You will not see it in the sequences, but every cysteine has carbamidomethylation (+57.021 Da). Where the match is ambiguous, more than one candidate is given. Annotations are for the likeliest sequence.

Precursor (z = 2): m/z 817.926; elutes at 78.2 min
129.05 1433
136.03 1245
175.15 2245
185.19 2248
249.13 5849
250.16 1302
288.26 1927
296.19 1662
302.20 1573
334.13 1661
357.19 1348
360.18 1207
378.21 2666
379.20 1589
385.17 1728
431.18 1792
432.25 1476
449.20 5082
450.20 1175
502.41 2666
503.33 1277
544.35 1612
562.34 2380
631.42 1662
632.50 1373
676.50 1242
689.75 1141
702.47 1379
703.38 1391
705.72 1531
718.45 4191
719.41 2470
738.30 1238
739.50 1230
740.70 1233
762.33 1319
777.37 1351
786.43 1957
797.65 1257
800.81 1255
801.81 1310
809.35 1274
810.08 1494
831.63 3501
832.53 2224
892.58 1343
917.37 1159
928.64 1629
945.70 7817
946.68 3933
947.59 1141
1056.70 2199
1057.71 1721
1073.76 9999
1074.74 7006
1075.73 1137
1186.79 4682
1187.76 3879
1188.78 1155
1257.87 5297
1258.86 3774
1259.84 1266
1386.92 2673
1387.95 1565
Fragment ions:
m/z 175.15: y1
m/z 288.26: y2
m/z 502.41: y4
m/z 631.42: y5
m/z 718.45: y6
m/z 831.63: y7
m/z 945.70: y8
m/z 1073.76: y9
m/z 1186.79: y10
m/z 1257.87: y11
m/z 1386.92: y12
m/z 249.13: b2
m/z 378.21: b3
m/z 449.20: b4
m/z 562.34: b5
m/z 917.37: b8
m/z 928.64: y8-NH3
m/z 360.18: b3-H2O
m/z 431.18: b4-H2O
m/z 544.35: b5-H2O
m/z 786.43: b7-H2O
m/z 450.20: b4 M+1
m/z 719.41: y6 M+1
m/z 832.53: y7 M+1
m/z 946.68: y8 M+1
m/z 1074.74: y9 M+1
m/z 1187.76: y10 M+1
m/z 1258.86: y11 M+1
m/z 1387.95: y12 M+1
Rank 1: M(ox)TEALQNLSETLLR
Confidence in the match: secure
Formula: C68H119N19O25S | Calculated monoisotopic mass: 1633.8345 Da | Share of listed intensity explained: 66% | Bonds covered: 11 of 13 | Species: Toxoplasma gondii | Neutral mass: 1633.837 Da

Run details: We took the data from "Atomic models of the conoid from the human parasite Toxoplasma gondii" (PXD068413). organism=Toxoplasma gondii. Enzyme: trypsin. Instrument = Orbitrap Eclipse. MS2 resolution: low (0.5 m/z tolerance).